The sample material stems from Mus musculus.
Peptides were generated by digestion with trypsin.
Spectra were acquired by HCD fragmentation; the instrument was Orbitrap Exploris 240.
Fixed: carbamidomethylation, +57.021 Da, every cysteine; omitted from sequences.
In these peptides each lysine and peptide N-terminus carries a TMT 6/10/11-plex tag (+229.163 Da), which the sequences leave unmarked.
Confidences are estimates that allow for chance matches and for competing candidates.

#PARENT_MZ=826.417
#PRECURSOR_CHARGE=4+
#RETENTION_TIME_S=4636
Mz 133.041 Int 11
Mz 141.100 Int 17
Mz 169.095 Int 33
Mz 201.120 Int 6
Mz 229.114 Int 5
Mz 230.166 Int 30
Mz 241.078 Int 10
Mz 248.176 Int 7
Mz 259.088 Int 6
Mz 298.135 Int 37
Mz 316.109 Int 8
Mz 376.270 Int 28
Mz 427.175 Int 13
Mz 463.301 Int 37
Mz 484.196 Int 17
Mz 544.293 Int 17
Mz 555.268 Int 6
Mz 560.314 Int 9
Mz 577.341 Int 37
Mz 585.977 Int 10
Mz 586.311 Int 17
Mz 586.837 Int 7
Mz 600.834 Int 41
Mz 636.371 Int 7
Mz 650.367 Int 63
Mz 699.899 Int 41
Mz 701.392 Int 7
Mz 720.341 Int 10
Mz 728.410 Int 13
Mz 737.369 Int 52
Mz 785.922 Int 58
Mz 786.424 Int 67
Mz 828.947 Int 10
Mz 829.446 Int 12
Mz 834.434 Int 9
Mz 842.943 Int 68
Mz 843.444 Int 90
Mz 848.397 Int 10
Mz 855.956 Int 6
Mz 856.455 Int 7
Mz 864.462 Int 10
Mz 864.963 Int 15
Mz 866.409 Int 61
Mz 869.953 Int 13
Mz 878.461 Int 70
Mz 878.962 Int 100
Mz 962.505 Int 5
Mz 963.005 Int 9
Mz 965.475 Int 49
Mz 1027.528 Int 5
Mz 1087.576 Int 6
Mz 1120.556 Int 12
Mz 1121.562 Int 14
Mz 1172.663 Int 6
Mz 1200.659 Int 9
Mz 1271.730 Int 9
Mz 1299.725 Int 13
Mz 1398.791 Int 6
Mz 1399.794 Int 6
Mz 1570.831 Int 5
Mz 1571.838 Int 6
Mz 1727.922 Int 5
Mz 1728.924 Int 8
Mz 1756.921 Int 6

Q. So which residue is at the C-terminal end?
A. It is lysine (K).

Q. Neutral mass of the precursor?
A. 3301.639 Da. Working: subtract the proton mass 1.00728 from the m/z, then multiply by 4.

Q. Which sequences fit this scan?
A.
- TLRCPVMLVVGDNAPAEEGVVECNSK, very high, 99%

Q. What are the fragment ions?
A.
376.270	y1
463.301	y2
577.341	y3
737.369	y4
866.409	y5
965.475	y6
1121.562	y8
1087.576	b7
544.293	b7^2
1200.659	b8
600.834	b8^2
1299.725	b9
650.367	b9^2
1398.791	b10
699.899	b10^2
728.410	b11^2
1570.831	b12
785.922	b12^2
842.943	b13^2
878.461	b14^2
962.505	b16^2
560.314	y3-17
720.341	y4-17
848.397	y5-18
834.434	b13-17^2
869.953	b14-17^2
1172.663	a8
1271.730	a9
141.100	int. AP-28
169.095	int. AP
201.120	int. VE-28
229.114	int. VE
241.078	int. EE-18
259.088	int. EE
298.135	int. PAE
316.109	int. EEG
427.175	int. PAEE
484.196	int. PAEEG
133.041	imm. C(cam)
230.166	cleaved tag
786.424	b12^2 M+1
843.444	b13^2 M+1
878.962	b14^2 M+1
963.005	b16^2 M+1
1399.794	b10 M+1
1571.838	b12 M+1

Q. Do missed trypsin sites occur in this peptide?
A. Number missed: 1, directly after R3.

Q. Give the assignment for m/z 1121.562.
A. m/z 1121.562: y8, the last 8 residues (GVVECNSK), charge 1+.